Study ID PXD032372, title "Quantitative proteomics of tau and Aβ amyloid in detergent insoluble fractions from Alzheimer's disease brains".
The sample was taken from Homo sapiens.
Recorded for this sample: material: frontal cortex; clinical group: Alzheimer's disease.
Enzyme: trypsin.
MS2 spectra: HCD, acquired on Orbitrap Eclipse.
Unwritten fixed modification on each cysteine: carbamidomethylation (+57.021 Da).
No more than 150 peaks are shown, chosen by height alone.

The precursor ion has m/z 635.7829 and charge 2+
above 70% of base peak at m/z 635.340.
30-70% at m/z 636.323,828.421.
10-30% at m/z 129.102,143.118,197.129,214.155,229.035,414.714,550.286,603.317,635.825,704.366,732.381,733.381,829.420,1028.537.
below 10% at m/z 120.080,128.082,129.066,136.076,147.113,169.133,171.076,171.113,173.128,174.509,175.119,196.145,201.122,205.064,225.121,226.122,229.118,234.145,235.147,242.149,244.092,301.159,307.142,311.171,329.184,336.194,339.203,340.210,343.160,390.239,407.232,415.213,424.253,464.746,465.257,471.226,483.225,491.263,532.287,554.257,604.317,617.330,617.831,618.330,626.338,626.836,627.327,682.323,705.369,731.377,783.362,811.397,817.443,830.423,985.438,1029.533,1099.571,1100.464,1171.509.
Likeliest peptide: VADSDYEAICK [probable, 90%]
Mods: only the fixed ones
Molecular formula: C53H83N13O21S
Monoisotopic mass: 1269.5547 Da
Mass error: -2.7 ppm
Share of listed intensity explained: 10%
Bonds covered: 7 of 10
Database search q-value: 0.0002
Precursor neutral mass: 1269.551 Da
Ion assignments:
| m/z | ion |
|---|---|
| 147.113 | y1 |
| 307.142 | y2 |
| 491.263 | y4 |
| 783.362 | y6 |
| 985.438 | y8 |
| 1100.464 | y9 |
| 1171.509 | y10 |
| 171.113 | b2 |
| 129.102 | y1-H2O |
| 143.118 | a2 |
| 136.076 | imm. Y |